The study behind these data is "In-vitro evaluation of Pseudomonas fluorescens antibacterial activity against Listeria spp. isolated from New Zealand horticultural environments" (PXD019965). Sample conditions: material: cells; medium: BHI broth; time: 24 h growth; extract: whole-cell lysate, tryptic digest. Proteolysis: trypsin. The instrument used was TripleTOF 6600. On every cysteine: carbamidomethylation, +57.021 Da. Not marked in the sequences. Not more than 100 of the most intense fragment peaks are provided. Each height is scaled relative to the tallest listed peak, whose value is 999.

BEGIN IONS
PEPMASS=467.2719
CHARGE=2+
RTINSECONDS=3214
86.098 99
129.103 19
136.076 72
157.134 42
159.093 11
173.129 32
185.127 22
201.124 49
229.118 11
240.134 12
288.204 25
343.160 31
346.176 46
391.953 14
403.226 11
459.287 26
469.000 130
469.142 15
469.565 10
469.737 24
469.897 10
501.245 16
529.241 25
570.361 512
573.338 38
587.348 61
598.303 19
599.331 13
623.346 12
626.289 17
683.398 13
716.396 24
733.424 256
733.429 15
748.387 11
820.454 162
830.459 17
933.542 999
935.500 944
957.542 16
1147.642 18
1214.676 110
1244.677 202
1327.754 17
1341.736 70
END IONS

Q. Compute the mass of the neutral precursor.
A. 932.529 Da = 2 × (m/z − 1.00728).

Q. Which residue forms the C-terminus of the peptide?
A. Lysine, i.e. K.

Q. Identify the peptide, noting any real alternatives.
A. LSYPAAIAK (prob. 99%)

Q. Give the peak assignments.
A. y6 = 570.361, y7 = 733.424, y8 = 820.454, b2 = 201.124, b7 = 716.396, y1-H2O = 129.103, b3-H2O = 346.176, a2 = 173.129, prec = 933.542, PAA internal = 240.134, imm(L/I) = 86.098, imm(Y) = 136.076

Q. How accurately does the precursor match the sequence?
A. By calculation the m/z is 467.2738, which means an error of -4.1 ppm.

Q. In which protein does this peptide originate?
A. Methionine synthase (metH, A0A5E6MLE2), residues 907 to 915; the same sequence is also encoded elsewhere (other genes: 7).